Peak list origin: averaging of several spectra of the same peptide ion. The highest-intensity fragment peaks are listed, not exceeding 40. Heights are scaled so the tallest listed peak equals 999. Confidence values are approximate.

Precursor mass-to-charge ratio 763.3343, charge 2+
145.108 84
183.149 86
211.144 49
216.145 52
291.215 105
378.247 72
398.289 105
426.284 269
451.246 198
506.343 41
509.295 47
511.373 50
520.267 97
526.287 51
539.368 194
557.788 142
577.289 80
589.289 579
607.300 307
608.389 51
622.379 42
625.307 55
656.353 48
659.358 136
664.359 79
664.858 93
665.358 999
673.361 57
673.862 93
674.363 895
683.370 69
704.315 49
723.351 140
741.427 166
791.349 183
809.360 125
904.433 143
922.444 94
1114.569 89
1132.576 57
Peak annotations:
  145.108 intact tag
  216.145 b1
  291.215 y1
  398.289 a3
  426.284 b3
  451.246 y2
  511.373 a4
  520.267 y3-H3PO4
  539.368 b4
  607.300 y4-H3PO4
  608.389 b5-H3PO4
Proposed peptides:
1. [iTRAQ4plex]-APILS[Phospho]DSS[Phospho]C[Carbamidomethyl]K[iTRAQ4plex] (0.65)
2. [iTRAQ4plex]-APILSDS[Phospho]S[Phospho]C[Carbamidomethyl]K[iTRAQ4plex] (0.25)
3. [iTRAQ4plex]-APILS[Phospho]DS[Phospho]SC[Carbamidomethyl]K[iTRAQ4plex] (0.10)
Same sequence; the site is what is uncertain.

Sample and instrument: The sample was taken from Plasmodium falciparum. Peptide fragmentation: HCD.